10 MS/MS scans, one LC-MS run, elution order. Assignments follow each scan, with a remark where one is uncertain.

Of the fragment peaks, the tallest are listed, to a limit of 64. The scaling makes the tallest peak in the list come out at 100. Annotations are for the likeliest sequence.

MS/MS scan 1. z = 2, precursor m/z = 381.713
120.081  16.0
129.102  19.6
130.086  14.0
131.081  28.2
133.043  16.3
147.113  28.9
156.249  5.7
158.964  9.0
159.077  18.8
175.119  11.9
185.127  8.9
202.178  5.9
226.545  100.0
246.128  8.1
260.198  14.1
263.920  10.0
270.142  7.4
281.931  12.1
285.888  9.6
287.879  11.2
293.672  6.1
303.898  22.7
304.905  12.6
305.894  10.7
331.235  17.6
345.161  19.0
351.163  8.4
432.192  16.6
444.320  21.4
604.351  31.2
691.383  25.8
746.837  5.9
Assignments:
y1: 147.11
y2: 260.20
y3: 331.24
y4: 444.32
y5: 604.35
y6: 691.38
b2: 159.08
b4: 432.19
y1-18: 129.10
y1-17: 130.09
a2: 131.08
C[Carbamidomethyl]LA internal: 345.16
C(cam) immonium: 133.04
Potential peptides:
* ASC[Carbamidomethyl]LALK (confidence 98%)
Observed mass: 761.411 Da

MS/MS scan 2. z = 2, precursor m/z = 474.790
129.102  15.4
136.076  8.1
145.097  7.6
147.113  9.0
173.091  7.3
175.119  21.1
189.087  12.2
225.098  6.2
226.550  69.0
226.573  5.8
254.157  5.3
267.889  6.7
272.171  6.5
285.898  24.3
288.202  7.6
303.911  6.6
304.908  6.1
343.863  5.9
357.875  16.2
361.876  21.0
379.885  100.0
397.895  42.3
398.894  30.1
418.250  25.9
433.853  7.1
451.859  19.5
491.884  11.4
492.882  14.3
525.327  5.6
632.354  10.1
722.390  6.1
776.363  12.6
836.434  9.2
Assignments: -
Potential peptides: no confident match
Observed mass: 947.565 Da

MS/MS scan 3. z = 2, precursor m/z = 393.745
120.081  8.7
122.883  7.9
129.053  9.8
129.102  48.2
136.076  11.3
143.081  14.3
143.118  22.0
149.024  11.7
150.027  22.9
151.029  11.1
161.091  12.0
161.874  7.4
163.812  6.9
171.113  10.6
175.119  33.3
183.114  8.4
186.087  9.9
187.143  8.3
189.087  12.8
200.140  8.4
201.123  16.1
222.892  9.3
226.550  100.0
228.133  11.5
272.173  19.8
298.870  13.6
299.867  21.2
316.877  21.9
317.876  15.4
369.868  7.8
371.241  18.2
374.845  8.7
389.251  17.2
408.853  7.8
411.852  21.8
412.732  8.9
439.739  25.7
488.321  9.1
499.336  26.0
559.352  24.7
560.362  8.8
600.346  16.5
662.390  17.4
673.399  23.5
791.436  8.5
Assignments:
y1: 175.12
y3: 389.25
y4: 488.32
y5: 559.35
y6: 673.40
b2: 228.13
y3-18: 371.24
a2: 200.14
Potential peptides:
* LNAVLTR (confidence 85%)
Observed mass: 785.475 Da

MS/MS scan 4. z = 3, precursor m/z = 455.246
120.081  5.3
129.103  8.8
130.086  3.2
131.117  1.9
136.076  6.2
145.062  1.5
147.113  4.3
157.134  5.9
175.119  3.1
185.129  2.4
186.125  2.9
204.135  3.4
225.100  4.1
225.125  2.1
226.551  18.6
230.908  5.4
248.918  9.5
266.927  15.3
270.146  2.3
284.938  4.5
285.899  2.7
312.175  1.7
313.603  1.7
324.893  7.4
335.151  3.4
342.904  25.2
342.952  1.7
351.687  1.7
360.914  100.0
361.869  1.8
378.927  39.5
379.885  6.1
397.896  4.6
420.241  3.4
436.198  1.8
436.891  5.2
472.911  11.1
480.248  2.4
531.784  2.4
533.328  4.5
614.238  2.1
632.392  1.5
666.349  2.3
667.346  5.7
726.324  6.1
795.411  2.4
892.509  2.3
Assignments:
y1: 147.11
y4: 420.24
y5: 533.33
y6: 632.39
y8: 892.51
y11^3: 397.90
y1-18: 129.10
y1-17: 130.09
a2: 145.06
Y immonium: 136.08
Potential peptides:
* DGNGKPYVLSSVK (confidence 90%)
Observed mass: 1362.716 Da

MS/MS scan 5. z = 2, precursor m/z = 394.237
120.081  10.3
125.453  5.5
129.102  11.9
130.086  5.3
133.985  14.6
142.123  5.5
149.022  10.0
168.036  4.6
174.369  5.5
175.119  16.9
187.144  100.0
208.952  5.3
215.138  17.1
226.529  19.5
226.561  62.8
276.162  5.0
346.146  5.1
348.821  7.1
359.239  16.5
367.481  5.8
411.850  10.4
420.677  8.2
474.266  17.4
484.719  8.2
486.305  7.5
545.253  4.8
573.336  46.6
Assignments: -
Potential peptides: no peptide assigned
Observed mass: 786.459 Da

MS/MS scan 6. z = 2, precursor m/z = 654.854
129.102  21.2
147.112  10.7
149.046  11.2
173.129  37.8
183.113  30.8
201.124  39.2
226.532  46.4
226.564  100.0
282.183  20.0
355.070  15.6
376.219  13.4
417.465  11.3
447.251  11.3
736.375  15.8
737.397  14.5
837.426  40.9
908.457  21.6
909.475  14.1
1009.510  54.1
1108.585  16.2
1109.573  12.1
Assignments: -
Potential peptides: no peptide assigned
Observed mass: 1307.693 Da

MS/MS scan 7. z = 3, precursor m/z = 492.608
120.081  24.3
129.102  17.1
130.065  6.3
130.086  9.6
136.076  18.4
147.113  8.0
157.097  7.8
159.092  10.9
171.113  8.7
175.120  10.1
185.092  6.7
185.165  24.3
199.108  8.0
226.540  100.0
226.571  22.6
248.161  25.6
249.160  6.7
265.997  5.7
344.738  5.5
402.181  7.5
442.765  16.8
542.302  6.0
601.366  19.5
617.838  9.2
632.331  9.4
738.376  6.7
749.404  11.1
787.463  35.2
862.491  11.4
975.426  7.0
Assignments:
y1: 147.11
y2: 248.16
y7: 749.40
y8: 862.49
y11^2: 632.33
y1-18: 129.10
y1-17: 130.09
a2: 185.17
YTH internal: 402.18
Y immonium: 136.08
Potential peptides:
* VLYTHLTSVVDTK (confidence 90%)
Observed mass: 1474.802 Da

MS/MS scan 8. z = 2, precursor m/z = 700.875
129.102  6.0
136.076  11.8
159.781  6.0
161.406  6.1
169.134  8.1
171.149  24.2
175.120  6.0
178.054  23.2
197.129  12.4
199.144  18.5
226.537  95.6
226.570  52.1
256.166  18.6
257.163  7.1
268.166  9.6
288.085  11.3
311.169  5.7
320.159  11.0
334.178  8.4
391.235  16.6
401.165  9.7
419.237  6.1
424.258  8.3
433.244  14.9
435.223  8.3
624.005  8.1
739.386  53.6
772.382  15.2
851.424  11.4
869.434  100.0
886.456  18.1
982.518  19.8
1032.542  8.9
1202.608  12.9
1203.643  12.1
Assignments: -
Potential peptides: unassigned
Observed mass: 1399.735 Da

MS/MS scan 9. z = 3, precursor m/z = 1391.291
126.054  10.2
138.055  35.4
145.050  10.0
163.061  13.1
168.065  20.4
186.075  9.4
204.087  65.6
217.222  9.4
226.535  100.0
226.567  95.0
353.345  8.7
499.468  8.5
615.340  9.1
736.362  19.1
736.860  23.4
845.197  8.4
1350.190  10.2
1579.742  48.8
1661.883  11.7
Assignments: -
Potential peptides: no confident match
Observed mass: 4170.851 Da

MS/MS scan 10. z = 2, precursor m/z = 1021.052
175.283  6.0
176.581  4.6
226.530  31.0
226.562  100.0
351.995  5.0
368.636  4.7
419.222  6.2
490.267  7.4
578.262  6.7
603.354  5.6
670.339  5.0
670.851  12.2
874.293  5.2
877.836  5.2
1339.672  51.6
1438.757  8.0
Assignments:
y12: 1339.67
y12^2: 670.34
y13: 1438.76
b5: 490.27
b6: 603.35
Potential peptides:
* ALAAYLVPPEGESLVENLR (confidence 60%)
Observed mass: 2040.089 Da

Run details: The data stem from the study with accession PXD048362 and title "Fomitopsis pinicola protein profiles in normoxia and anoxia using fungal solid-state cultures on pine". Sample from Fomitopsis pinicola. The digesting enzyme was trypsin. Instrument | Orbitrap Exploris 480.